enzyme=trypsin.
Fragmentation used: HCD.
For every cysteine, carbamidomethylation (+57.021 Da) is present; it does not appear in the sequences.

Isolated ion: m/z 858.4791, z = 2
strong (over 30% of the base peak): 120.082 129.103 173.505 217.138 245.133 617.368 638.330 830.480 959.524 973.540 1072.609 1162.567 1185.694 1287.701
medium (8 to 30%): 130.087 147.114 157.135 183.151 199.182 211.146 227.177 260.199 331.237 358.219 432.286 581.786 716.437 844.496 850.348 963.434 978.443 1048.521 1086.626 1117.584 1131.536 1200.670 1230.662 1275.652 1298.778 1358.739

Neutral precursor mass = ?
1714.944 Da, obtained as 2 × (m/z − 1.00728).

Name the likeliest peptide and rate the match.
1. MLLASNLEDSIQILR, high, 99%

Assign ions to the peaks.
844.496: y_7, 973.540: y_8 +E, 1086.626: y_9 +L, 1200.670: y_10 +N, 1287.701: y_11 +S, 1358.739: y_12 +A, 245.133: b_2 +ML, 358.219: b_3 +L, 217.138: a_2

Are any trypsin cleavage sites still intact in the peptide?
No missed sites.

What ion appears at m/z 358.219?
m/z 358.219 corresponds to b_3, i.e. the first 3 residues (MLL), charge 1+.